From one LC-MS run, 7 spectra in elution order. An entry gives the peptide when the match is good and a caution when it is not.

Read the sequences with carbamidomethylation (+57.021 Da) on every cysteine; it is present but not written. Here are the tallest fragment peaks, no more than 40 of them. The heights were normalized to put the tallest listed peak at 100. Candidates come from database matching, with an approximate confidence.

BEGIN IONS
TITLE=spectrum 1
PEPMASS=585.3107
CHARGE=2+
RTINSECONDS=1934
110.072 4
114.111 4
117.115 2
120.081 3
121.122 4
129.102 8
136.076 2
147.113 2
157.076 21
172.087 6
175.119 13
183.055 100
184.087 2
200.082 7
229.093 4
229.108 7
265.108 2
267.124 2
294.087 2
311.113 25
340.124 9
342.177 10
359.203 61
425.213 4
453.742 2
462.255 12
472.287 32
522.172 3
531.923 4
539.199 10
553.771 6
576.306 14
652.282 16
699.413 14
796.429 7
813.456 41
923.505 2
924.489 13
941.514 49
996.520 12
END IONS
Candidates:
- (ac)-WQNNLLPSR, probability 0.90
Elemental formula: C52H80N16O15 | Theoretical neutral mass: 1168.5989 Da | Mass error: +6.8 ppm | Matched intensity: 50% | From protein: Small ribosomal subunit protein uS8 (RPS15A, P62244) | Taxon: Homo sapiens | Precursor neutral mass: 1168.607 Da | Order taken from the database: N4-L5, P7-S8
Matched peaks:
m/z 175.12: y1
m/z 229.09: NN internal
m/z 342.18: y3-NH3
m/z 359.20: y3
m/z 462.26: y8-H2O++
m/z 472.29: y4
m/z 576.31: p-H2O++
m/z 699.41: y6
m/z 796.43: y7-NH3
m/z 813.46: y7
m/z 923.51: y8-H2O
m/z 924.49: y8-NH3
m/z 941.51: y8

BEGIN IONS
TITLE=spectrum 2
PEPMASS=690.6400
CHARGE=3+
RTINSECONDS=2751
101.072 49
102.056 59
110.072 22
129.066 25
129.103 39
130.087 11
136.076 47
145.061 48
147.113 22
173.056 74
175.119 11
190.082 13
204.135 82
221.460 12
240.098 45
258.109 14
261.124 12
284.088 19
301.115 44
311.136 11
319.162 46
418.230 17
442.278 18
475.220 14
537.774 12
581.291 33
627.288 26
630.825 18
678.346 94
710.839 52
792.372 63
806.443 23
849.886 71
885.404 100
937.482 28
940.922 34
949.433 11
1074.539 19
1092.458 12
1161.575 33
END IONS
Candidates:
- (carb)-EQADYCVSHMKPYVDGK, probability 0.99
Elemental formula: C88H132N24O30S2 | Theoretical neutral mass: 2068.8983 Da | Mass error: -0.0 ppm | Matched intensity: 86% | From protein: Spectrin alpha chain, non-erythrocytic 1 (SPTAN1, Q13813) | Taxon: Homo sapiens | Precursor neutral mass: 2068.898 Da | Order taken from the database: none
Matched peaks:
m/z 101.07: Q immonium
m/z 102.06: E immonium
m/z 110.07: H immonium
m/z 129.10: y1-H2O
m/z 130.09: y1-NH3
m/z 136.08: Y immonium
m/z 145.06: a1
m/z 147.11: y1
m/z 173.06: b1
m/z 204.14: y2
m/z 261.12: PY internal
m/z 284.09: b2-NH3
m/z 301.12: b2
m/z 319.16: y3
m/z 418.23: y4
m/z 475.22: PYVD internal
m/z 537.77: y9++
m/z 581.29: y5
m/z 630.83: y11++
m/z 678.35: y6
m/z 710.84: y12++
m/z 792.37: y13++
m/z 806.44: y7
m/z 849.89: y14++
m/z 885.40: y15++
m/z 937.48: y8
m/z 940.92: y16-NH3++
m/z 949.43: y16++
m/z 1074.54: y9
m/z 1161.58: y10

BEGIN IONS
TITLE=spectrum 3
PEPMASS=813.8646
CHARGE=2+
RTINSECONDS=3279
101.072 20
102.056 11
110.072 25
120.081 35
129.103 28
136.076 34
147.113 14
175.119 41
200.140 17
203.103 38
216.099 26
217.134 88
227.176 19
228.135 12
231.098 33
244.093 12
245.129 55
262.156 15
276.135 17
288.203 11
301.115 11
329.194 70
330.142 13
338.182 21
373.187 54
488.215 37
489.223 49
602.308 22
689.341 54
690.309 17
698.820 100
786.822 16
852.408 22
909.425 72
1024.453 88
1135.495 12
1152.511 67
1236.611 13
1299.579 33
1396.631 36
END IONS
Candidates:
- TEPFQDGYSLCPGR, probability 0.99
Elemental formula: C70H103N19O24S | Theoretical neutral mass: 1625.7144 Da | Mass error: +0.1 ppm | Matched intensity: 84% | From protein: Serine/threonine-protein kinase 17A (STK17A, Q9UEE5) | Taxon: Homo sapiens | Precursor neutral mass: 1625.715 Da | Order taken from the database: T1-E2, P12-G13
Matched peaks:
m/z 101.07: Q immonium
m/z 102.06: E immonium
m/z 120.08: F immonium
m/z 136.08: Y immonium
m/z 175.12: y1
m/z 203.10: a2
m/z 216.10: QD-CO internal
m/z 217.13: PF-CO internal
m/z 231.10: b2
m/z 244.09: QD internal
m/z 245.13: PF internal
m/z 276.14: FQ internal
m/z 301.12: QDG internal
m/z 329.19: y3
m/z 373.19: PFQ internal
m/z 488.22: PFQD internal
m/z 489.22: y4
m/z 602.31: y5
m/z 689.34: y6
m/z 690.31: y12-NH3++
m/z 698.82: y12++
m/z 852.41: y7
m/z 909.43: y8
m/z 1024.45: y9
m/z 1152.51: y10
m/z 1299.58: y11
m/z 1396.63: y12

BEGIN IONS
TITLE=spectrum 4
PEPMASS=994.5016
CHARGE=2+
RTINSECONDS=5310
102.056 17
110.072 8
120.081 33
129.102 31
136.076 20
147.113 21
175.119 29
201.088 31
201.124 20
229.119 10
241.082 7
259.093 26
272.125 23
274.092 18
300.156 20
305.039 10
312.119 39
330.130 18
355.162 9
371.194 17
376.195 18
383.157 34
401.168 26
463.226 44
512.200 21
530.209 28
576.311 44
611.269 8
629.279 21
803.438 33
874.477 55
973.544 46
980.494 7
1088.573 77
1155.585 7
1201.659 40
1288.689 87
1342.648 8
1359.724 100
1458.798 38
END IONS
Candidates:
- EEAAEVASLDVANIISGSGR, probability 0.99
Elemental formula: C82H138N24O33 | Theoretical neutral mass: 1986.9858 Da | Mass error: +1.4 ppm | Matched intensity: 85% | From protein: HIRA-interacting protein 3 (HIRIP3, Q9BW71) | Taxon: Homo sapiens | Precursor neutral mass: 1986.989 Da | Order taken from the database: N13-I14, G17-G19
Matched peaks:
m/z 102.06: a1
m/z 175.12: y1
m/z 201.09: EA internal
m/z 201.12: SL internal
m/z 229.12: EV internal
m/z 241.08: b2-H2O
m/z 259.09: b2
m/z 272.13: EAA internal
m/z 300.16: AEV internal
m/z 312.12: b3-H2O
m/z 330.13: b3
m/z 371.19: AAEV internal
m/z 376.20: y4
m/z 383.16: b4-H2O
m/z 401.17: b4
m/z 463.23: y5
m/z 512.20: b5-H2O
m/z 530.21: b5
m/z 576.31: y6
m/z 611.27: b6-H2O
m/z 629.28: b6
m/z 803.44: y8
m/z 874.48: y9
m/z 973.54: y10
m/z 1088.57: y11
m/z 1201.66: y12
m/z 1288.69: y13
m/z 1359.72: y14
m/z 1458.80: y15

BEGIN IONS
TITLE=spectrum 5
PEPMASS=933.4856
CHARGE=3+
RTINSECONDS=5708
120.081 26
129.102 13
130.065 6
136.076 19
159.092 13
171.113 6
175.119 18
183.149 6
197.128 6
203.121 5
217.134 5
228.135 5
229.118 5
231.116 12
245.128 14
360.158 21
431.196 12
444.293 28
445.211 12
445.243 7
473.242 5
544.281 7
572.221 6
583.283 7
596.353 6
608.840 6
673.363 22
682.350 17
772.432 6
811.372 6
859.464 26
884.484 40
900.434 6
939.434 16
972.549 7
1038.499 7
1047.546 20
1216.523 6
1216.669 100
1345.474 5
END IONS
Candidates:
- VMELAPAGMPTQQQVPFLSVGGDIGVR via the M+1 peak, probability 0.90
Elemental formula: C123H201N33O37S2 | Theoretical neutral mass: 2796.4303 Da | Matched intensity: 68% | From protein: eEF1A lysine and N-terminal methyltransferase (METTL13, Q8N6R0) | Taxon: Homo sapiens | Precursor neutral mass: 2797.435 Da (M+1 peak) | Order taken from the database: V1-M2, P6-M9, P10-V15, P16-F17, G21-D23, I24-V26
Matched peaks:
m/z 120.08: F immonium
m/z 171.11: IG internal
m/z 175.12: y1
m/z 197.13: VP internal
m/z 203.12: a2
m/z 217.13: PF-CO internal
m/z 228.14: QV internal
m/z 229.12: DI internal
m/z 231.12: b2
m/z 245.13: PF internal
m/z 360.16: b3
m/z 444.29: y4
m/z 445.21: MELA internal
m/z 445.24: PFLS internal
m/z 473.24: b4
m/z 544.28: b5
m/z 583.28: PTQQQ internal
m/z 608.84: y12++
m/z 673.36: y7
m/z 682.35: PTQQQV internal
m/z 772.43: y8
m/z 859.46: y9
m/z 900.43: b9
m/z 972.55: y10
m/z 1216.67: y12

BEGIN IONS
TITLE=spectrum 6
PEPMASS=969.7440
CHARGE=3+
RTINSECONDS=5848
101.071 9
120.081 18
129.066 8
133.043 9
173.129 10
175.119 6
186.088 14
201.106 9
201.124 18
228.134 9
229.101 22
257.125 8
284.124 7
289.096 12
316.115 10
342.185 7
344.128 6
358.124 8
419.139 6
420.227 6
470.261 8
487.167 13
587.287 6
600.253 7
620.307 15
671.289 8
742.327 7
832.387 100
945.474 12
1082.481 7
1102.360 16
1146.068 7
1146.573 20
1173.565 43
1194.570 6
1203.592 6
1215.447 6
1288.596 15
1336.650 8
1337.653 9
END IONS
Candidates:
- EFCQCDFDIAGQFDPMIPDAECLK via the M+1 peak, probability 0.90
Elemental formula: C125H184N30O42S4 | Theoretical neutral mass: 2905.2067 Da | Matched intensity: 71% | From protein: Histidine--tRNA ligase, mitochondrial (HARS2, P49590) | Taxon: Homo sapiens | Precursor neutral mass: 2906.210 Da (M+1 peak) | Order taken from the database: E1-D8, A10-F13, P15-M16, P18-D19, A20-E21, C22-K24
Matched peaks:
m/z 101.07: Q immonium
m/z 120.08: F immonium
m/z 129.07: AG internal
m/z 133.04: C(cam) immonium
m/z 186.09: GQ internal
m/z 201.11: PM-CO internal
m/z 229.10: PM internal
m/z 257.13: AGQ internal
m/z 284.12: PDA internal
m/z 289.10: CQ internal
m/z 316.12: DAE internal
m/z 342.19: PMI internal
m/z 344.13: DPM internal
m/z 419.14: b3-H2O
m/z 420.23: y3
m/z 587.29: y10++
m/z 620.31: y5
m/z 832.39: y7
m/z 945.47: y8
m/z 1082.48: y19-H2O++
m/z 1102.36: b8
m/z 1173.57: y10
m/z 1215.45: b9
m/z 1288.60: y11

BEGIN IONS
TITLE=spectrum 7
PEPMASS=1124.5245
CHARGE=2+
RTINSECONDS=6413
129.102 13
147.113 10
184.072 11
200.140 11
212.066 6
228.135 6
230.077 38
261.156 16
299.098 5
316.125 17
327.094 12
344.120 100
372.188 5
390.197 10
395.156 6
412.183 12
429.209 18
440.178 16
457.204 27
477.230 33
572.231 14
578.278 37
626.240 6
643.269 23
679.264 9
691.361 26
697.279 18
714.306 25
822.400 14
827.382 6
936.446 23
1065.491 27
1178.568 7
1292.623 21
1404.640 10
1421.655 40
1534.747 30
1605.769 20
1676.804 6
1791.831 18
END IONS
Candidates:
- NN(deam)NIDAAIENIENMLTSENK, probability 0.80
- N(deam)NNIDAAIENIENMLTSENK, probability 0.15
The peaks do not settle the modification site.
From protein: Leucine-rich PPR motif-containing protein, mitochondrial (LRPPRC, P42704) | Taxon: Homo sapiens | Precursor neutral mass: 2247.034 Da
Matched peaks (first sequence):
m/z 129.10: y1-H2O
m/z 147.11: y1
m/z 200.14: NI-CO internal
m/z 212.07: b2-H2O
m/z 228.14: NI internal
m/z 230.08: b2
m/z 261.16: y2
m/z 316.13: a3
m/z 327.09: b3-NH3
m/z 344.12: b3
m/z 372.19: y3-H2O
m/z 390.20: y3
m/z 429.21: a4
m/z 440.18: b4-NH3
m/z 457.20: b4
m/z 477.23: y4
m/z 572.23: b5
m/z 578.28: y5
m/z 626.24: b6-NH3
m/z 643.27: b6
m/z 691.36: y6
m/z 697.28: b7-NH3
m/z 714.31: b7
m/z 822.40: y7
m/z 827.38: b8
m/z 936.45: y8
m/z 1065.49: y9
m/z 1178.57: y10
m/z 1292.62: y11
m/z 1404.64: y12-NH3
m/z 1421.66: y12
m/z 1534.75: y13
m/z 1605.77: y14
m/z 1676.80: y15
m/z 1791.83: y16

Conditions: The sample material stems from Homo sapiens. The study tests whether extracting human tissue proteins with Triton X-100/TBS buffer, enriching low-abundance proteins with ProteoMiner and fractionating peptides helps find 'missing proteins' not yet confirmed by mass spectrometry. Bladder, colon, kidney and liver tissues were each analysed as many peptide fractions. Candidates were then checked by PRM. The sample: material: kidney tissue; method: LC-MS/MS, Q Exactive HF. The protein sample was treated with trypsin for digestion. Precursor fragmentation: HCD.